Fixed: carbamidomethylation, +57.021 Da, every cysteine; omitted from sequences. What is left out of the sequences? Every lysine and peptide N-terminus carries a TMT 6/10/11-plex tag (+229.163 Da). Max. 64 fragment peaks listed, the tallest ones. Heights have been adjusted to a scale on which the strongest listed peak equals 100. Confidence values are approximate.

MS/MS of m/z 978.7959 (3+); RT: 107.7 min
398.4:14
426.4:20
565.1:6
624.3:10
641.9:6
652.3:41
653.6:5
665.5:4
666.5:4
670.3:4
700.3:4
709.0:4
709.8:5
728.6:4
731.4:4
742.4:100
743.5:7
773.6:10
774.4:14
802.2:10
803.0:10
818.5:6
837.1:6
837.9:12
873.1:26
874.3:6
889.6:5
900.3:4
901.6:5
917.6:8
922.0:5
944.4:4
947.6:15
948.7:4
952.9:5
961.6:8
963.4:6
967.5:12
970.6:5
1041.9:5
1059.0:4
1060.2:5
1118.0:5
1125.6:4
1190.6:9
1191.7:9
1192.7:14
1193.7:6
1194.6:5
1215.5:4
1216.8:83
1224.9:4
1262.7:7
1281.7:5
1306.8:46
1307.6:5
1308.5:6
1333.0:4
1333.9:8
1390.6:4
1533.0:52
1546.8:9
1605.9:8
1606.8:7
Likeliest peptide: SNCLNCTLHSGEAAGWESIQDSIR
Est. probability: 90%
Molecular formula: C118[13C]4H193N36[15N]O43S2
Calculated mass: 2933.3599 Da
Protein match: adenosine deaminase (PAPYR_4924, A0ABQ8UL16)
Organism: Paratrimastix pyriformis
Precursor neutral mass: 2933.366 Da
Order taken from the database: S1-L8, G11-E12, E17-R24
Peaks accounted for:
- 665.5: b9 2+
- 709.0: b10 2+
- 802.2: b12 2+
- 873.1: b14 2+
- 901.6: b15 2+
- 947.6: y8
- 948.7: y8 13C
- 961.6: b6-NH3
- 1190.6: y10
- 1192.7: b8
- 1193.7: b8 13C
- 1605.9: y15
- 1606.8: y15 13C

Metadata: Organism(s): Paratrimastix pyriformis. Sample details: material: cells; tmt channels: differential centrifugation subcellular fractions (LOPIT). Enzymatic digestion was performed using trypsin. Precursors were fragmented using CID; instrument: Orbitrap Fusion. Low-resolution MS/MS; allow 0.5 m/z on fragment masses.